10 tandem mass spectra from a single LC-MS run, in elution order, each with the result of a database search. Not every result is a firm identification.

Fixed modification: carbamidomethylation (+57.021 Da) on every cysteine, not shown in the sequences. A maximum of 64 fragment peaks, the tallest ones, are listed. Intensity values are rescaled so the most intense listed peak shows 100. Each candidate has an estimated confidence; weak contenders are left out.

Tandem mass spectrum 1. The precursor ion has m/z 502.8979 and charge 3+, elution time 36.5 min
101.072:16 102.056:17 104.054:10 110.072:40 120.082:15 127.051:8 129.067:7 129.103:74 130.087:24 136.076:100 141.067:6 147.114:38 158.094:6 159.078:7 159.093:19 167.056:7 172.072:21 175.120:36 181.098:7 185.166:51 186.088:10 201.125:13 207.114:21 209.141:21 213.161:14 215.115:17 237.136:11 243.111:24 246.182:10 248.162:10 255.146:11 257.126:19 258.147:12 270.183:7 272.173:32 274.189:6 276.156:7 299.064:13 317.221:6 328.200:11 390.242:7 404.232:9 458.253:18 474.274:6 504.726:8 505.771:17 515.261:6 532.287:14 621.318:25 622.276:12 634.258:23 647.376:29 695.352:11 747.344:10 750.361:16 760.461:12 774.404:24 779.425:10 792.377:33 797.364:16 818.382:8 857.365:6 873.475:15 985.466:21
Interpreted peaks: 147.11: y1; 246.18: y2; 129.10: y1-H2O; 130.09: y1-NH3; 207.11: a2; 102.06: imm E; 110.07: imm H; 136.08: imm Y
Matches:
1. AYICHCTPEEVK | 0.25
2. QSTTATAEYDYEK | 0.05
3. none of these | 0.70
The evidence is split between these peptides.

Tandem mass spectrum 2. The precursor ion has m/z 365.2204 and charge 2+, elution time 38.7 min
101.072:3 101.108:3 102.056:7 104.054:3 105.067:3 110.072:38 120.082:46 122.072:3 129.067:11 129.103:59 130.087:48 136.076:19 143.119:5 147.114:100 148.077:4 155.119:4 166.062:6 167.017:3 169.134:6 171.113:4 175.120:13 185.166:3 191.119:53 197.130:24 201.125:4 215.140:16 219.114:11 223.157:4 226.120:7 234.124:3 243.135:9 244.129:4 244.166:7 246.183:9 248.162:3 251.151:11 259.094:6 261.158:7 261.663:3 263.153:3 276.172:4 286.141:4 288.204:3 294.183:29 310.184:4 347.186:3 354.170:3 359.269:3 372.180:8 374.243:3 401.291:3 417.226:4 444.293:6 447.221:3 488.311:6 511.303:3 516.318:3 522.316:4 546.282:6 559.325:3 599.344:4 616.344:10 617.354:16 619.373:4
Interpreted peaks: 175.12: y1; 444.29: y4; 559.33: y5; 616.34: y6; 171.11: b2; 286.14: b3; 143.12: a2
Matches:
1. IGDLVGR | 0.30
2. LGNAINK | 0.25
3. none of these | 0.45
The evidence is split between these peptides.

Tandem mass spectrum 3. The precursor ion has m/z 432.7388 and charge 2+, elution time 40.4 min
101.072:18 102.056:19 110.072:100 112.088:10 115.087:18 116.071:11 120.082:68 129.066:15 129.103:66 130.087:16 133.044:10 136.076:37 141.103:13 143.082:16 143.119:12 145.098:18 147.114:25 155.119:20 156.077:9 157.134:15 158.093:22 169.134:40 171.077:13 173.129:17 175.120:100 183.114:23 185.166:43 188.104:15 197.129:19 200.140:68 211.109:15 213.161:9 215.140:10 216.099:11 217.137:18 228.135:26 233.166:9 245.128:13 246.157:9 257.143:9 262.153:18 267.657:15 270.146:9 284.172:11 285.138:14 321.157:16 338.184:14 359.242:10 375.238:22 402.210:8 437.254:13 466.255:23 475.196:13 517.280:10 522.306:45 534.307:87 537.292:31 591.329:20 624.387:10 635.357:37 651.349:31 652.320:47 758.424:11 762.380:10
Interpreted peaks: 147.11: y1; 284.17: y2; 534.31: y4; 267.66: y4²⁺; 635.36: y5; 130.09: y1-NH3; 517.28: y4-NH3; 101.07: a1; 110.07: imm H
Matches:
1. QTTHIHK | 0.40
2. none of these | 0.60

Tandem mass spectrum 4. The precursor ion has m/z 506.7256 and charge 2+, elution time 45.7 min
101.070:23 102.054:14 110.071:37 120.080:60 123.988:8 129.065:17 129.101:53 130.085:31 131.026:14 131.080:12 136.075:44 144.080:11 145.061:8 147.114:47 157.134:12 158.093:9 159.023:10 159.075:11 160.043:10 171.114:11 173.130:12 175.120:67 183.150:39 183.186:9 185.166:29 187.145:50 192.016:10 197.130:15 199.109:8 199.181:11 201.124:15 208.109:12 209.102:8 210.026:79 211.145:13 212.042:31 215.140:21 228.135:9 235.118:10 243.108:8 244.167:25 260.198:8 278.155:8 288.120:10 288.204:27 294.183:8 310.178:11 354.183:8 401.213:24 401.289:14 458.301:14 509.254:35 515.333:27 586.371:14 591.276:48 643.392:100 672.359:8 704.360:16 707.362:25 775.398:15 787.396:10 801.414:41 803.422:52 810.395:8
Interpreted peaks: no assignments
Matches: not identified

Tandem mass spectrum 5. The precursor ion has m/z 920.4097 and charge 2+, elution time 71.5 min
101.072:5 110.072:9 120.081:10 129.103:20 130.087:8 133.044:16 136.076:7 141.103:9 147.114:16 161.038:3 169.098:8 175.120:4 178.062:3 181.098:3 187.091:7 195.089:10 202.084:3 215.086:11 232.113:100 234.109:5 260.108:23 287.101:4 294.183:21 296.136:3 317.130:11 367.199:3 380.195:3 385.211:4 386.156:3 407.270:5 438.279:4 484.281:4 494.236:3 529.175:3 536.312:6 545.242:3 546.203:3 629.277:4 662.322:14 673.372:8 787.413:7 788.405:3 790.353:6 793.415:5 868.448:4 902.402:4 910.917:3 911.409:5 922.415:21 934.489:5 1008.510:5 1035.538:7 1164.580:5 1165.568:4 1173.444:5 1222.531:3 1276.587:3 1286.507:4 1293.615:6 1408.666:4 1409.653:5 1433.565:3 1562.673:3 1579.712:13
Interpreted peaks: 147.11: y1; 294.18: y2; 407.27: y3; 536.31: y4; 673.37: y5; 787.41: y6; 934.49: y7; 1035.54: y8; 1164.58: y9; 1293.62: y10; 1408.67: y11; 1579.71: y13; 790.35: y13²⁺; 260.11: b2; 317.13: b3; 546.20: b5; 129.10: y1-H2O; 130.09: y1-NH3; 1276.59: y10-NH3; 1562.67: y13-NH3; 529.18: b5-NH3; 133.04: a1; 232.11: a2; 910.92: prec-H2O²⁺; 911.41: prec-NH3²⁺; 287.10: int GND; 380.20: int HEI; 494.24: int NHEI; 110.07: imm H; 120.08: imm F
Matches:
1. CVGNDEETFNHEIFK selected as M+1 | 0.90

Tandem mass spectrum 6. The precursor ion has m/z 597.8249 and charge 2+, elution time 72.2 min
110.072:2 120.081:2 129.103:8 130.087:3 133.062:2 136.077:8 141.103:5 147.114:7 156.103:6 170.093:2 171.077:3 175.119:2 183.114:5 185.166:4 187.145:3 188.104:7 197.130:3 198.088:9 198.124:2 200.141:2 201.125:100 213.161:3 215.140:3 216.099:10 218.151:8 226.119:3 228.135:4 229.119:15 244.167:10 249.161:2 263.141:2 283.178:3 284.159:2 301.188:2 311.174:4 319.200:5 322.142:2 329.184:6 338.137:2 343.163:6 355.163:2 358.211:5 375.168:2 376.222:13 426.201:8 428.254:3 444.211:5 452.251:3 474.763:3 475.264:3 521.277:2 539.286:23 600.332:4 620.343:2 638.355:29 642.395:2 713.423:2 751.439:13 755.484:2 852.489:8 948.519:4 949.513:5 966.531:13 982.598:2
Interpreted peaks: 147.11: y1; 751.44: y6; 376.22: y6²⁺; 852.49: y7; 966.53: y8; 229.12: b2; 343.16: b3; 444.21: b4; 129.10: y1-H2O; 130.09: y1-NH3; 948.52: y8-H2O; 949.51: y8-NH3; 474.76: y8-H2O²⁺; 426.20: b4-H2O; 201.13: a2; 188.10: int NT-CO; 198.09: int NT-H2O; 200.14: int IN-CO; 216.10: int NT; 228.14: int IN; 311.17: int INT-H2O; 329.18: int INT; 120.08: imm F; 475.26: y8-H2O²⁺+i
Matches:
1. DINTFAMRVK | 0.35
2. none of these | 0.65

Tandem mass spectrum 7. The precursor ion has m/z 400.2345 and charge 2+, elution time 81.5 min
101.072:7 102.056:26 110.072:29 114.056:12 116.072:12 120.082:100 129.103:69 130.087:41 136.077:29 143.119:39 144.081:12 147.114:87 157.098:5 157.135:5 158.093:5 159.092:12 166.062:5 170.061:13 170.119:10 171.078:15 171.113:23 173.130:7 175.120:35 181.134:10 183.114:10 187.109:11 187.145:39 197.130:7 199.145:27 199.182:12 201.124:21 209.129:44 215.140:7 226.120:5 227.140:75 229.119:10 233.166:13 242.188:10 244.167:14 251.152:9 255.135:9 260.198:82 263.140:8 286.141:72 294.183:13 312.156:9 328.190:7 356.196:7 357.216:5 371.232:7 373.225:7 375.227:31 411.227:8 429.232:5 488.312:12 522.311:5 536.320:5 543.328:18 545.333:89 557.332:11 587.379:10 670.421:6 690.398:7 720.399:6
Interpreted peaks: 147.11: y1; 260.20: y2; 375.23: y3; 488.31: y4; 312.16: b3; 129.10: y1-H2O; 130.09: y1-NH3; 242.19: y2-H2O; 357.22: y3-H2O; 187.11: a2
Matches:
1. DVPLDLK | 0.35
2. DVPLDIK | 0.35
3. none of these | 0.30
These differ only by I and L, which have the same mass.

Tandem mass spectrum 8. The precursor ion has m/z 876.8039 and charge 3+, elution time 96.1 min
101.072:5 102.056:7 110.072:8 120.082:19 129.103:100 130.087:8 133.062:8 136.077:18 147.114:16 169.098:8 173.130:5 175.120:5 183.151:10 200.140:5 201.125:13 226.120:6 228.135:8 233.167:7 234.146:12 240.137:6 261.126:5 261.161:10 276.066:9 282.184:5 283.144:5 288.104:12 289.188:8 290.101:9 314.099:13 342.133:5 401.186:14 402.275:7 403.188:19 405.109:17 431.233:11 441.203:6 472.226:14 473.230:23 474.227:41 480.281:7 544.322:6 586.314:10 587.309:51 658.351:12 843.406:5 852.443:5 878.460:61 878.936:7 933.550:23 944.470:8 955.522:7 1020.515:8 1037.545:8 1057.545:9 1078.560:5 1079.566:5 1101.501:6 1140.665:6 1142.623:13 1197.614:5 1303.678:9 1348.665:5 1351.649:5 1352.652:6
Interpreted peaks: 147.11: y1; 234.15: y2; 480.28: y4; 933.55: y9; 1037.55: y20²⁺; 1142.62: y22²⁺; 129.10: y1-H2O; 130.09: y1-NH3; 878.46: b9-H2O; 228.14: int IGG; 102.06: imm E; 120.08: imm F
Matches:
1. DTKPIGGINANDIEEKPSVGIFVSK | 0.90
Likely also present: DCEYQLDEIPDEVK (2+, m/z 876.89): 276.07: b2; 405.11: b3; 587.31: y5; 1057.55: y9; 1348.67: y11

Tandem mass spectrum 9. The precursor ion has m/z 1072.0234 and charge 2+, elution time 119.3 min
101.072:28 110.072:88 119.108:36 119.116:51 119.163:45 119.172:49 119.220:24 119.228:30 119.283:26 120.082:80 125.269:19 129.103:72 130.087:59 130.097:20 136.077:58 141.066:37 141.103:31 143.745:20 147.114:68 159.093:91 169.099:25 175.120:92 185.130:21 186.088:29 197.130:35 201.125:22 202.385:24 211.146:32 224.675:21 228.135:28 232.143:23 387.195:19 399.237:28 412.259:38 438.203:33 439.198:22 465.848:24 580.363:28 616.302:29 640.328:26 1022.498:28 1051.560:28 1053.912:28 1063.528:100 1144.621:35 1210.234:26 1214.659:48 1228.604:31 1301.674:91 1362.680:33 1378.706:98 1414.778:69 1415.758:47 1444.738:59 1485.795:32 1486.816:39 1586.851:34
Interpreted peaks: no assignments
Matches: unidentified

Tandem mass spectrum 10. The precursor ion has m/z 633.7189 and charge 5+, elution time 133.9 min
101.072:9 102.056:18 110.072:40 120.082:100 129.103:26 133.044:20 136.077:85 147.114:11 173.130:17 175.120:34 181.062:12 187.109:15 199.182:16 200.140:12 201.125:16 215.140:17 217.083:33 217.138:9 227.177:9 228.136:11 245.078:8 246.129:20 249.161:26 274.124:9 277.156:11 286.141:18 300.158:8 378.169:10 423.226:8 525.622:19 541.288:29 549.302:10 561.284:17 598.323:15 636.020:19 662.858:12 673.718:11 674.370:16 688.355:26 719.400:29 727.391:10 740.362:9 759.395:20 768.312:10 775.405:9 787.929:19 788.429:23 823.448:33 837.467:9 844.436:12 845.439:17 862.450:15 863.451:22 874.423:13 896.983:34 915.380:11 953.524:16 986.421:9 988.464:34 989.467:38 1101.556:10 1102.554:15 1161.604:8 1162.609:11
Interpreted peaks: 175.12: y1; 662.86: y11²⁺; 719.40: y12²⁺; 787.93: y13²⁺; 525.62: y13³⁺; 823.45: y14²⁺; 549.30: y14³⁺; 896.98: y15²⁺; 598.32: y15³⁺; 953.52: y16²⁺; 636.02: y16³⁺; 673.72: y17³⁺; 245.08: b2; 986.42: b9; 217.08: a2; 300.16: int EGL; 101.07: imm Q; 102.06: imm E; 110.07: imm H; 120.08: imm F; 133.04: imm C(cam); 788.43: y13²⁺+i
Matches:
1. DEGLHTDFACLLFAHLQNRPSPEIVER | 0.90

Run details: Organism of origin: Candida albicans. The enzyme used for digestion was trypsin. Precursors were fragmented using HCD; instrument: LTQ Orbitrap Elite.